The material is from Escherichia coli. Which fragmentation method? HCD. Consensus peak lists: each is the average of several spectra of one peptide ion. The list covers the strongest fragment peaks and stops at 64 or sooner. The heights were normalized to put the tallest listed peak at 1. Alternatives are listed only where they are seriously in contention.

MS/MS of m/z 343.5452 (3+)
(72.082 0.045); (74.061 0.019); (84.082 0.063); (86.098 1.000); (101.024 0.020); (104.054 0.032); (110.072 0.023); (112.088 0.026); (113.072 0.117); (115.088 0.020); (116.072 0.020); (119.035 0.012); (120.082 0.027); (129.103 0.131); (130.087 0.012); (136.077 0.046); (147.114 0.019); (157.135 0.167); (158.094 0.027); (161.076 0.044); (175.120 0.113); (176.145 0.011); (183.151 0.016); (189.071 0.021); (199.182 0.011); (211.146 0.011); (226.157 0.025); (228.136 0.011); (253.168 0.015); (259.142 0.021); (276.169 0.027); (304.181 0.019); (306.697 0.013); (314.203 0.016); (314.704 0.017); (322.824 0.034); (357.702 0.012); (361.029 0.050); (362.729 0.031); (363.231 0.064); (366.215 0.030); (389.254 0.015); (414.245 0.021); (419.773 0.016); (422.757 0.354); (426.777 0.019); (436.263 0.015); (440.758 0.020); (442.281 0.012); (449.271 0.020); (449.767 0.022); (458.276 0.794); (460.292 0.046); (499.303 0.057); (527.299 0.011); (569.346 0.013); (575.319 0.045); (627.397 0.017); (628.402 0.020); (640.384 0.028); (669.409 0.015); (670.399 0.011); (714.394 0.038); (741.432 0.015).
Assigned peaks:
y1+ +R	175.120
y2+ +T	276.169
y3+ +L	389.254
y4+ +A	460.292
y5+ +D	575.319
y6++ +R	366.215
y7++ +I	422.757
y8++ +A	458.276
b5+	569.346
b6+ +A	640.384
y1-NH3+	158.094
y2-NH3+	259.142
y4-H2O+	442.281
y6-NH3+	714.394
y6-NH3++	357.702
y7-NH3++	414.245
y8-H2O++	449.271
y8-NH3++	449.767
a2+	157.135
T immonium	74.061
L/I immonium	86.098
R-NH3 immonium	112.088
Candidates:
1. LAIRDALTR | high
Modifications: none
Chemical formula: C44H81N15O13
Share of listed intensity explained: 70%
Bonds covered: 8 of 8
Residues whose order the peaks leave open: none